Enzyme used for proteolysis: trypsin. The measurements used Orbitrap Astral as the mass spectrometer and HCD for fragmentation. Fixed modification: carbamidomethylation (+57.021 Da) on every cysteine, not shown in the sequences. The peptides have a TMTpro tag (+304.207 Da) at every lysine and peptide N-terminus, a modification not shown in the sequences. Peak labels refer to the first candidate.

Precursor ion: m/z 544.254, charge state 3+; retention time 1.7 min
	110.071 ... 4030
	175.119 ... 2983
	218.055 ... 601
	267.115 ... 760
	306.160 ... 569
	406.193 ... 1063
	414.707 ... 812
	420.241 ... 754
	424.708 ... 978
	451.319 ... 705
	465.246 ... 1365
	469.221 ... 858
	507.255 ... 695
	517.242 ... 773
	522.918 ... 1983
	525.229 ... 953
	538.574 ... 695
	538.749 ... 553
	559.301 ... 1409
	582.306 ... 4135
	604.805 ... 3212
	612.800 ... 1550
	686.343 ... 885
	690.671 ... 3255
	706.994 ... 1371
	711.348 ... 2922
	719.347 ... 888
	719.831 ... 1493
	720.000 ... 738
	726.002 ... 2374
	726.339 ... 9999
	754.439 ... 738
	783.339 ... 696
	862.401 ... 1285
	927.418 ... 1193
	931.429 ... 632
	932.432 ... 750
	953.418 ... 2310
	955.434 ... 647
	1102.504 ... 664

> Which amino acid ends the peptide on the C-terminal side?
Residue: arginine (R).

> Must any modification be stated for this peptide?
Yes (oxidation on M2).

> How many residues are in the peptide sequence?
Number of residues: 10.

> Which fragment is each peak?
110.07 imm H
175.12 y1
306.16 y2
424.71 y6^2
465.25 b1
469.22 y3
522.92 precursor-64^3
525.23 b6^2
538.57 precursor-17^3
582.31 y4
711.35 y5
719.35 b4-64
783.34 b4
1102.50 y9-64

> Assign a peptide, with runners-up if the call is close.
* CM[+15.9949]GNHELYMR (prob. 0.99)

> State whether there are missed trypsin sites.
No, none.